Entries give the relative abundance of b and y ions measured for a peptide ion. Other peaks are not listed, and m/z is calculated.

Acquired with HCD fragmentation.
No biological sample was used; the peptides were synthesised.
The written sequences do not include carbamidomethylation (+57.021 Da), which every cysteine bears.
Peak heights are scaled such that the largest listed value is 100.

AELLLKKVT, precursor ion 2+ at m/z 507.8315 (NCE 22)
  m=120.0655 h=17 [y1]
  m=201.0870 h=31 [b2]
  m=219.1339 h=13 [y2]
  m=314.1711 h=25 [b3]
  m=347.2289 h=7 [y3]
  m=351.2496 h=3 [y6^2]
  m=398.7682 h=2 [b7^2]
  m=407.7917 h=68 [y7^2]
  m=427.2551 h=12 [b4]
  m=448.3024 h=100 [b8^2]
  m=472.3130 h=8 [y8^2]
  m=475.3239 h=10 [y4]
  m=540.3392 h=5 [b5]
  m=588.4079 h=14 [y5]
  m=668.4341 h=1 [b6]
  m=701.4920 h=10 [y6]
  m=796.5291 h=7 [b7]
  m=814.5760 h=7 [y7]
  m=895.5975 h=5 [b8]

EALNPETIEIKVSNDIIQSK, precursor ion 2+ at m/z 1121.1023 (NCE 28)
  m=201.0870 h=15 [b2]
  m=234.1448 h=22 [y2]
  m=314.1711 h=14 [b3]
  m=362.2034 h=35 [y3]
  m=428.2140 h=19 [b4]
  m=475.2875 h=21 [y4]
  m=588.3715 h=18 [y5]
  m=755.3570 h=7 [b7]
  m=817.4414 h=7 [y7]
  m=868.4411 h=16 [b8]
  m=904.4734 h=38 [y8]
  m=907.4989 h=100 [y16^2]
  m=964.5204 h=34 [y17^2]
  m=997.4836 h=9 [b9]
  m=1003.5419 h=29 [y9]
  m=1004.5335 h=14 [b18^2]
  m=1021.0624 h=13 [y18^2]
  m=1048.0496 h=5 [b19^2]
  m=1110.5677 h=8 [b10]
  m=1131.6368 h=38 [y10]
  m=1244.7208 h=22 [y11]
  m=1337.7311 h=14 [b12]
  m=1373.7634 h=27 [y12]
  m=1486.8475 h=7 [y13]
  m=1587.8953 h=6 [y14]

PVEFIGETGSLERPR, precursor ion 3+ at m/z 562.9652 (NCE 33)
  m=175.1190 h=7 [y1]
  m=197.1284 h=24 [b2]
  m=272.1717 h=7 [y2]
  m=326.1711 h=15 [b3]
  m=407.7301 h=1 [y7^2]
  m=428.2728 h=4 [y3]
  m=458.2540 h=11 [y8^2]
  m=473.2395 h=8 [b4]
  m=522.7753 h=3 [y9^2]
  m=551.2860 h=35 [y10^2]
  m=557.3154 h=5 [y4]
  m=586.3235 h=2 [b5]
  m=607.8280 h=24 [y11^2]
  m=681.3622 h=41 [y12^2]
  m=745.8835 h=100 [y13^2]
  m=795.4177 h=37 [y14^2]
  m=814.4530 h=1 [y7]
  m=915.5007 h=2 [y8]
  m=1101.5647 h=1 [y10]

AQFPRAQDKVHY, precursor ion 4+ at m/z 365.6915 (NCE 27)
  m=182.0812 h=24 [y1]
  m=200.1030 h=13 [b2]
  m=273.6554 h=2 [y4^2]
  m=319.1401 h=25 [y2]
  m=331.1689 h=2 [y5^2]
  m=371.8648 h=31 [y9^3]
  m=418.2085 h=6 [y3]
  m=420.8876 h=39 [y10^3]
  m=508.7672 h=6 [y8^2]
  m=546.3035 h=6 [y4]
  m=557.2936 h=100 [y9^2]
  m=600.3253 h=6 [b5]
  m=630.8278 h=3 [y10^2]
  m=661.3304 h=5 [y5]
  m=860.4261 h=2 [y7]